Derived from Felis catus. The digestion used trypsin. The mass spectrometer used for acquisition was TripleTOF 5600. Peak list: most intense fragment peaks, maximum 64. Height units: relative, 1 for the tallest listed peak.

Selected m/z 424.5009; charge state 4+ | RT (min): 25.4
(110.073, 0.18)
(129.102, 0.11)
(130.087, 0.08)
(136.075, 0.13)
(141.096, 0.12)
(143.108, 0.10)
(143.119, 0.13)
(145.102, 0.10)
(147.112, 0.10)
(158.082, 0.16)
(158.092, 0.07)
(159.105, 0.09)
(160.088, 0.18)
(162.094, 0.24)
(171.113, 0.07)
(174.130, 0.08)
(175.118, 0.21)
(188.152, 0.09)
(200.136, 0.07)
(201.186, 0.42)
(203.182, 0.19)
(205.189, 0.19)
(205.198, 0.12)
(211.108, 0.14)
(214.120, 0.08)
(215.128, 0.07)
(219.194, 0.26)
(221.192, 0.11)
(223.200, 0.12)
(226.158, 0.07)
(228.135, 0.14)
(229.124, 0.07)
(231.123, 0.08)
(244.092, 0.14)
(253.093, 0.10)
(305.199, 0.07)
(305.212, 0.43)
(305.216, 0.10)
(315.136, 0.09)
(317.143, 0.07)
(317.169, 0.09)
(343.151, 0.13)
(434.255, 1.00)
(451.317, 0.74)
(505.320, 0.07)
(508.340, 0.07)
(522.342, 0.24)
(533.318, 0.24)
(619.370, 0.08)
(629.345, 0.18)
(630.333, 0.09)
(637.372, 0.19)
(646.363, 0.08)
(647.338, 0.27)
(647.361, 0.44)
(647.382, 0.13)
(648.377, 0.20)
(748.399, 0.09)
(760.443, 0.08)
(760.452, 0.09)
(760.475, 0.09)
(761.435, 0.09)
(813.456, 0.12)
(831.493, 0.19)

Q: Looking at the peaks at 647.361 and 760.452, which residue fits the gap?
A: Delta = 113.091; match: leucine or isoleucine (L/I) (residue mass 113.084).

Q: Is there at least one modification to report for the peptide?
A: Yes, report an iTRAQ 8-plex tag on the N-terminus and an iTRAQ 8-plex tag on K10.

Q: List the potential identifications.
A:
1. (+304.21)-EVNLAVQDAK(+304.21) (very high)

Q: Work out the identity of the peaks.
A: intact tag at 305.212, b1 at 434.255, y1 at 451.317, a2 at 505.320, b2 at 533.318, a3 at 619.370, b3-H2O at 629.345, b3-NH3 at 630.333, y3 at 637.372, b3 at 647.361, b4 at 760.452, b5 at 831.493